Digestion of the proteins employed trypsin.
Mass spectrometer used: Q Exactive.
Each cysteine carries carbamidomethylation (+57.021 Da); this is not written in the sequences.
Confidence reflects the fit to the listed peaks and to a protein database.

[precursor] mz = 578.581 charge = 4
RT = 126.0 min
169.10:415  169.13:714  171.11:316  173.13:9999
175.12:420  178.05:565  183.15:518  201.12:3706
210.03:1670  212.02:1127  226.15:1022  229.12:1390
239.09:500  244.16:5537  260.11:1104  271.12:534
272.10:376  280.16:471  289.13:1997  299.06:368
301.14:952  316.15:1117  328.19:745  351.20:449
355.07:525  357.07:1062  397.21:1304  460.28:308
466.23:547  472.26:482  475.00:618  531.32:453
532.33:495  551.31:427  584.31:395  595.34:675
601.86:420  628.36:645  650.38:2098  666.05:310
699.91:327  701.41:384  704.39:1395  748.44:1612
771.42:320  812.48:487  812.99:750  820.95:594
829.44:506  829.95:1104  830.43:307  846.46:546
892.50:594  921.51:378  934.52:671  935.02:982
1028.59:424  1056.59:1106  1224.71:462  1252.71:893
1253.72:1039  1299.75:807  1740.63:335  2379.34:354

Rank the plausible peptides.
SLDIVCKPVPFFLRGQPIPK, confident

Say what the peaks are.
y2 244.16
y10^2+ 601.86
y11 1299.75
y11^2+ 650.38
y12^2+ 699.91
y13^2+ 748.44
y14^2+ 812.48
y15^2+ 892.50
y15^3+ 595.34
y16^3+ 628.36
y17^3+ 666.05
y18^3+ 704.39
b2 201.12
b3 316.15
y2-H2O 226.15
a2 173.13
internal-LD 229.12
internal-VC 260.11
internal-CK 289.13
internal-DIV 328.19
y14^2+ isotope 812.99